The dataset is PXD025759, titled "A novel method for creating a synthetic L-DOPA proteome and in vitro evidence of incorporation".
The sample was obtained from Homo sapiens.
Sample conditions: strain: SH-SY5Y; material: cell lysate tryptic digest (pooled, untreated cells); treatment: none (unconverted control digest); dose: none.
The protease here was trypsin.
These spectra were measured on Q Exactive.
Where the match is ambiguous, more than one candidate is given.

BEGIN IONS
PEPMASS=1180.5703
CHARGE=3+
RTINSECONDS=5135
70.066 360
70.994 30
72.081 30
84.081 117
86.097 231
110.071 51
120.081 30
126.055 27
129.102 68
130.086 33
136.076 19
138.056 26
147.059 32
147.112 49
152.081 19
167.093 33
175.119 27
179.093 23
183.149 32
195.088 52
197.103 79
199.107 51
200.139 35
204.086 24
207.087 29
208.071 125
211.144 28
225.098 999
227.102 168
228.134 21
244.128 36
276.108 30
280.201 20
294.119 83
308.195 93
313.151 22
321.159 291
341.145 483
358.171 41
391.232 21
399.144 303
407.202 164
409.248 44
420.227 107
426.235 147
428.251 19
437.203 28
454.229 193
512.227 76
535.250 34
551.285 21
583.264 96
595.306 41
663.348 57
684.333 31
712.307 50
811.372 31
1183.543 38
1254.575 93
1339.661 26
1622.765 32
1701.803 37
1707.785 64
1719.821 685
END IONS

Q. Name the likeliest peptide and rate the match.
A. SHC(+71.04)IAEVEKDAIPENLPPLTADFAEDKDVC(+71.04)K [0.99]

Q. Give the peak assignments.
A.
| m/z | ion |
|---|---|
| 70.066 | imm(P) |
| 72.081 | imm(V) |
| 84.081 | imm(K-NH3) |
| 86.097 | imm(L/I) |
| 110.071 | imm(H) |
| 120.081 | imm(F) |
| 129.102 | y1-H2O |
| 130.086 | y1-NH3 |
| 147.112 | y1 |
| 183.149 | IP-CO internal |
| 197.103 | a2 |
| 199.107 | PE-CO internal |
| 200.139 | NL-CO internal |
| 207.087 | b2-H2O |
| 211.144 | IP internal |
| 225.098 | b2 |
| 227.102 | PE internal |
| 228.134 | NL internal |
| 244.128 | KD internal |
| 308.195 | LPP internal |
| 321.159 | y2 |
| 341.145 | PEN internal |
| 399.144 | b3 |
| 420.227 | y3 |
| 428.251 | KDAI internal |
| 454.229 | IPEN internal |
| 512.227 | b4 |
| 535.250 | y4 |
| 551.285 | PENLP internal |
| 583.264 | b5 |
| 595.306 | PPLTAD internal |
| 663.348 | y5 |
| 684.333 | b12++ |
| 712.307 | b6 |
| 811.372 | b7 |
| 1183.543 | b10 |
| 1254.575 | b11 |
| 1622.765 | y14 |
| 1701.803 | y15-H2O |
| 1707.785 | b15 |
| 1719.821 | y15 |

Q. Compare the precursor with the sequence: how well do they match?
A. m/z (calc) = 1180.5726; error = -2.0 ppm.

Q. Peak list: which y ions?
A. y1, y2, y3, y4, y5, y14 and y15.